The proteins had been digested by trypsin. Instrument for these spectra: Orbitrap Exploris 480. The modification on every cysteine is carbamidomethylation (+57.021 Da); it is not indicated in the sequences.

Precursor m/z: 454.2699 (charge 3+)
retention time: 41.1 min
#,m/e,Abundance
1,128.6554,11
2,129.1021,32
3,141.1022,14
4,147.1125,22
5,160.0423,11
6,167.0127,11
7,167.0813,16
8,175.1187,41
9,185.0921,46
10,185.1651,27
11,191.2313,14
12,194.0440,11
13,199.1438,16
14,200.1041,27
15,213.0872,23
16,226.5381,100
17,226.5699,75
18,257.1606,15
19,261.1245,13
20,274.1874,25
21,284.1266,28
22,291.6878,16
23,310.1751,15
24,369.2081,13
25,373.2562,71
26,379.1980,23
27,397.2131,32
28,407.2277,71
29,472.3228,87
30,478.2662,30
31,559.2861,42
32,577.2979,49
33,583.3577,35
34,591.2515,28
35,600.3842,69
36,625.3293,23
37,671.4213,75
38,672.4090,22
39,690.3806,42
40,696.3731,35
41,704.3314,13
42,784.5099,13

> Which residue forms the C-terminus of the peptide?
Arginine (R).

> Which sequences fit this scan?
KYSPTIAQVVVR (near certain, 99%)

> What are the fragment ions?
y(1) 175.1187, y(2) 274.1874, y(3) 373.2562, y(4) 472.3228, y(5) 600.3842, y(6) 671.4213, y(7) 784.5099, b(3) 379.1980, b(5) 577.2979, b(6) 690.3806, y(2)-NH3 257.1606, y(5)-NH3 583.3577, b(5)-H2O 559.2861, internal SP-H2O 167.0813, internal SP 185.0921, internal VV 199.1438, internal AQ 200.1041
Probably mixed in: DPAFAPYK, charge 2, m/z 454.73; its peaks: y(1) 147.1125, b(2) 213.0872, b(3) 284.1266, y(2) 310.1751, y(3) 407.2277, y(4) 478.2662, y(6) 696.3731